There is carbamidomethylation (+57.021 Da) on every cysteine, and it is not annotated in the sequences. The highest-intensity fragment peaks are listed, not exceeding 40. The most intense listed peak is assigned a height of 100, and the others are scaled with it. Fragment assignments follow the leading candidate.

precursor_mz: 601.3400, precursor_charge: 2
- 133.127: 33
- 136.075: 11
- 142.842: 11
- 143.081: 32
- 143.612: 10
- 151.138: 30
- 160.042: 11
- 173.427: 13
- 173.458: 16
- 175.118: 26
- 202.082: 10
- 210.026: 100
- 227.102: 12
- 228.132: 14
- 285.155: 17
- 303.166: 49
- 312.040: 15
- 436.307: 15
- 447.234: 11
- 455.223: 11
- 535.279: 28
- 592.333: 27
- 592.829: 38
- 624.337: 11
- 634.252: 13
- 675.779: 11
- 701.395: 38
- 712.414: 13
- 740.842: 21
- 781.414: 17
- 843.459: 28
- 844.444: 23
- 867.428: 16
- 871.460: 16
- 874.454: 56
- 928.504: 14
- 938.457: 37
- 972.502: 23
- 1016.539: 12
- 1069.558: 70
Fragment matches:
m/z 151.138: y1
m/z 436.307: y4
m/z 712.414: y6
m/z 843.459: y7
m/z 972.502: y8
m/z 1069.558: y9
m/z 535.279: y9(2+)
m/z 867.428: b7
m/z 938.457: b8
m/z 133.127: y1-H2O
m/z 592.333: precursor-H2O(2+)
m/z 592.829: precursor-NH3(2+)
m/z 634.252: internal PEMFE
Peptide call: K(+4)PEMFETAIK(+4)
Conf.: firm
Theoretical neutral mass: 1200.6664 Da | Error: -0.8 ppm | Explained intensity: 39% | Protein's organism: Homo sapiens | Measured neutral mass: 1200.665 Da

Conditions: Biological source: Homo sapiens. Cleaved with trypsin. For these measurements the instrument was Orbitrap Fusion and fragmentation was done by HCD.